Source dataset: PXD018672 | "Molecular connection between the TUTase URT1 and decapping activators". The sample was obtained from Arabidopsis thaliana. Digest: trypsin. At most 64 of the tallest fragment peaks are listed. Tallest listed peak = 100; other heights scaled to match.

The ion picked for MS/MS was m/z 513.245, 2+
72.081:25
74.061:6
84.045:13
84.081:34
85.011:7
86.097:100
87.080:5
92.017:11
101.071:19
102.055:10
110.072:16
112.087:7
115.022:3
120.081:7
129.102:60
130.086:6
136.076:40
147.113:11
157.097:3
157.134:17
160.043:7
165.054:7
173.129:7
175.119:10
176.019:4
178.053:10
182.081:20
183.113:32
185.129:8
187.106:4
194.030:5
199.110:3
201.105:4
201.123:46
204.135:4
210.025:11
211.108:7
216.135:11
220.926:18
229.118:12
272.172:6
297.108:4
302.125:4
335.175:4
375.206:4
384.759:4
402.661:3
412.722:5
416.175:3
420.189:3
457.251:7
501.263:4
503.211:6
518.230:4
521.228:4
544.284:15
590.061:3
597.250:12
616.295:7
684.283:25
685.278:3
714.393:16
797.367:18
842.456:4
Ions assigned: 182.081 is y1 +Y, 297.108 is y2 +D, 597.250 is y5 +KGD, 684.283 is y6 +S, 797.367 is y7 +L, 229.118 is b2 +EV, 211.108 is b2-H2O, 102.055 is a1, 201.123 is a2, 416.175 is internal KGDD, 72.081 is V immonium, 84.045 is E-H2O immonium, 84.081 is K-NH3 immonium, 86.097 is L/I immonium, 136.076 is Y immonium
Peptide: EVLSKGDDY
Confidence in the match: 98%
Modified residues: none
Elemental formula: C44H68N10O18
Monoisotopic mass: 1024.4713 Da
Backbone bonds with an ion: 5 of 8
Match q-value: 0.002
From protein: Methionine aminopeptidase 2B (MAP2B, Q56Y85)
Position in protein: 431-439
Organism: Arabidopsis thaliana
Measured neutral mass: 1024.475 Da